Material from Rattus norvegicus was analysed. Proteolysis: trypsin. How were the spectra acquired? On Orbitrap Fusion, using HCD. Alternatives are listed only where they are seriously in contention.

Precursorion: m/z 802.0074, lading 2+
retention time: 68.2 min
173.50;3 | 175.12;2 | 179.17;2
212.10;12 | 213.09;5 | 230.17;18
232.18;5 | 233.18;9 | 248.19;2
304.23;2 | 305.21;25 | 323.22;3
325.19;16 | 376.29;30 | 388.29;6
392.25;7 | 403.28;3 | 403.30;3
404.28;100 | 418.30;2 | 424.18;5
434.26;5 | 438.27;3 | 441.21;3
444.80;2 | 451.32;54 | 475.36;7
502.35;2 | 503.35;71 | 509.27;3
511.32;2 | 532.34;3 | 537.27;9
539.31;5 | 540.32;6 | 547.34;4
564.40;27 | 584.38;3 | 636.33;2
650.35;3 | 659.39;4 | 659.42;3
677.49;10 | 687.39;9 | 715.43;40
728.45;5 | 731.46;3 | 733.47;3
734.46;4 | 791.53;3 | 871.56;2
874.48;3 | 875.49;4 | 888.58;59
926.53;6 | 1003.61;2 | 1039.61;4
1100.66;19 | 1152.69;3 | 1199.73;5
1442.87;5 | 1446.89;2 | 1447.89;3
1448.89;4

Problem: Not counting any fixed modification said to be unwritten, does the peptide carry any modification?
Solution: Yes; a TMTpro tag on the N-terminus and a TMTpro tag on K9.

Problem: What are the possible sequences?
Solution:
* [TMTpro]-VVPDPNIIK[TMTpro] (prob. 0.99)

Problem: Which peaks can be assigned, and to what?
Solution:
212.10: int(PN)
213.09: int(PD)
305.21: tag ion
325.19: int(PNI)
376.29: a1
404.28: b1
424.18: int(PDPN)
438.27: int(PNII)
444.80: y5++
451.32: y1
475.36: a2
503.35: b2
537.27: int(PDPNI)
564.40: y2
650.35: int(PDPNII)
677.49: y3
715.43: b4
791.53: y4
871.56: y5-NH3
888.58: y5
926.53: b6
1003.61: y6
1039.61: b7
1100.66: y7
1152.69: b8
1199.73: y8

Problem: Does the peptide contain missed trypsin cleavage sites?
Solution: None were missed.

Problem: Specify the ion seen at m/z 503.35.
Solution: Peak at m/z 503.35, assigned b2: the first 2 residues (VV), charge 1+.

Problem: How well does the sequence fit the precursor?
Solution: The computed m/z is 802.0074; the error is therefore 0.0 ppm.

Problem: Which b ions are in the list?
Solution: b1, b2, b4, b6, b7 and b8.